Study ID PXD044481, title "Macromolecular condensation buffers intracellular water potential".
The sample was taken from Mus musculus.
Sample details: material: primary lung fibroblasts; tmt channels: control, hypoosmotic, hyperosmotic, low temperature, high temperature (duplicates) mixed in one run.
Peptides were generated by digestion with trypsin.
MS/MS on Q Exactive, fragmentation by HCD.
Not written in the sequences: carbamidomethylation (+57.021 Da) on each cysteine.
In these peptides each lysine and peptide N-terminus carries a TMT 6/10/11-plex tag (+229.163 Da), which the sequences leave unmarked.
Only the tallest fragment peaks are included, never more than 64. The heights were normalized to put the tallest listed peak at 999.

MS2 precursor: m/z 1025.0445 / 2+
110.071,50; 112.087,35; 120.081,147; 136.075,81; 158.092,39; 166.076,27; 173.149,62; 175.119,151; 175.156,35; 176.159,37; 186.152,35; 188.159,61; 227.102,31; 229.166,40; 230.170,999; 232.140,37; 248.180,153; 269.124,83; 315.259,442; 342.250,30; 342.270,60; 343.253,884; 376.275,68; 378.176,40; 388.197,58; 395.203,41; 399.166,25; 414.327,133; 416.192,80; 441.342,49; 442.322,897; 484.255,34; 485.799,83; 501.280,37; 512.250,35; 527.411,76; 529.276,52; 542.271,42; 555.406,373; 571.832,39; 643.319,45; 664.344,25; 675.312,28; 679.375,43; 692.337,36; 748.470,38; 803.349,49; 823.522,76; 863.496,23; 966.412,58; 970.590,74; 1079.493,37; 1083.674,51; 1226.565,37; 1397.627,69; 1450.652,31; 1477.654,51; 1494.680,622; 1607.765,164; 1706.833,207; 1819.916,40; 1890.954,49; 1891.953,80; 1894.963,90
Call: IVLPGNFLYCTFYGR 99%
Mods: only the fixed ones
Formula: C95[13C]4H146N21[15N]O23S
Theoretical neutral mass: 2048.0756 Da
Bond coverage: 13 of 14
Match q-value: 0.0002
Taxon: Mus musculus
Neutral mass: 2048.074 Da
Interpreted peaks:
imm R-NH3: 112.087
imm F: 120.081
imm Y: 136.075
y1-NH3: 158.092
y1: 175.119
tag ion: 230.170
y2: 232.140
int(PGN): 269.124
a1: 315.259
b1: 343.253
y3-NH3: 378.176
y3: 395.203
a2: 414.327
int(PGNF): 416.192
b2: 442.322
a3: 527.411
int(PGNFL): 529.276
y4: 542.271
b3: 555.406
y5: 643.319
int(PGNFLY): 692.337
y6: 803.349
b6: 823.522
y7: 966.412
b7: 970.590
y8: 1079.493
b8: 1083.674
y9: 1226.565
y11: 1397.627
y12-NH3: 1477.654
y12: 1494.680
y13: 1607.765
y14: 1706.833